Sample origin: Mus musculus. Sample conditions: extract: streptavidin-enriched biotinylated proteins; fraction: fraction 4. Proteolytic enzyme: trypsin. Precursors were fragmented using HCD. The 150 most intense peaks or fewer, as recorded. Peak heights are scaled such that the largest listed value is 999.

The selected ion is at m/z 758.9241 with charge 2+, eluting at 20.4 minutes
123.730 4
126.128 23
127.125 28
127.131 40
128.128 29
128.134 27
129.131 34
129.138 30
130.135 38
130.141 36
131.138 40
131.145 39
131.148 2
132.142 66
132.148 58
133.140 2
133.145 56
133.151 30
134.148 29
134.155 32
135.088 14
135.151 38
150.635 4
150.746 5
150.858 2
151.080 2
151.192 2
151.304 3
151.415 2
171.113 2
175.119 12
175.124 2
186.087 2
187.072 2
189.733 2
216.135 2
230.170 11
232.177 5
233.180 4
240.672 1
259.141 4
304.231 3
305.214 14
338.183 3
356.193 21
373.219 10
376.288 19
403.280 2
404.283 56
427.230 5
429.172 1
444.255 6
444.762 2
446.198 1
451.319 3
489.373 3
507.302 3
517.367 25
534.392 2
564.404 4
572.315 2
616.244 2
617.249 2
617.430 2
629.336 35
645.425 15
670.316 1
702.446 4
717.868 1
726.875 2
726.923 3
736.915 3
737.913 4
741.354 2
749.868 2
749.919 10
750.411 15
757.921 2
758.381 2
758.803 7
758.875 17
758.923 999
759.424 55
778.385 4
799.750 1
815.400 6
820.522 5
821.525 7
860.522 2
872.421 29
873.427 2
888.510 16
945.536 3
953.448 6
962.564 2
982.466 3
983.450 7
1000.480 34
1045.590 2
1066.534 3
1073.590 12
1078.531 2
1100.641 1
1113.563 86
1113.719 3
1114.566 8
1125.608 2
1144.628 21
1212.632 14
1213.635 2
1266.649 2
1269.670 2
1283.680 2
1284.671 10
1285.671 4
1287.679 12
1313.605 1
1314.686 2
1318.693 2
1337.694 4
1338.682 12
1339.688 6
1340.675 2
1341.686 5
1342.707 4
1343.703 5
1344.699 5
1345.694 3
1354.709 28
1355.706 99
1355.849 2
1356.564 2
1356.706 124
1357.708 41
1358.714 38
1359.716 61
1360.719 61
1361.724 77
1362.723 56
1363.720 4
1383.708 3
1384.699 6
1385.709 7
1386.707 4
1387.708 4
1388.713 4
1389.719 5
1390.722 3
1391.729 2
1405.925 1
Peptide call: [+304.2071]-VIQGGEGQAPTR
Match confidence: confident
Formula: C58[13C]7H110N18[15N]2O21
Monoisotopic mass: 1515.8330 Da
Intensity explained: 71%
Backbone bonds with an ion: 9 of 11
Protein: Acetyl-CoA acetyltransferase, mitochondrial (Acat1, Q8QZT1)
Protein positions: 91-102
Protein's organism: Mus musculus
Neutral mass: 1515.834 Da
Stretches of unproven order: G5-E6, P10-T11
Fragment ions: 126.13 is tag reporter; 127.13 is tag reporter; 127.13 is tag reporter; 128.13 is tag reporter; 128.13 is tag reporter; 129.13 is tag reporter; 129.14 is tag reporter; 130.14 is tag reporter; 130.14 is tag reporter; 131.14 is tag reporter; 131.15 is tag reporter; 131.15 is tag reporter; 132.14 is tag reporter; 132.15 is tag reporter; 133.14 is tag reporter; 133.15 is tag reporter; 133.15 is tag reporter; 134.15 is tag reporter; 134.16 is tag reporter; 135.15 is tag reporter; 175.12 is y1; 186.09 is QG internal; 187.07 is GE internal; 259.14 is y2-NH3; 305.21 is cleaved tag; 356.19 is y3-NH3; 373.22 is y3; 376.29 is a1; 404.28 is b1; 427.23 is y4-NH3; 444.26 is y4; 489.37 is a2; 517.37 is b2; 572.32 is y5; 617.43 is a3; 629.34 is y6; 645.43 is b3; 702.45 is b4; 741.35 is y7-NH3; 749.92 is p-H2O++; 750.41 is p-NH3++; 758.92 is p++; 759.42 is p++ 13C; 815.40 is y8; 872.42 is y9; 873.43 is y9 13C; 888.51 is b6; 945.54 is b7; 982.47 is y10-H2O; 983.45 is y10-NH3; 1000.48 is y10; 1045.59 is a8; 1073.59 is b8; 1113.56 is y11; 1114.57 is y11 13C; 1144.63 is b9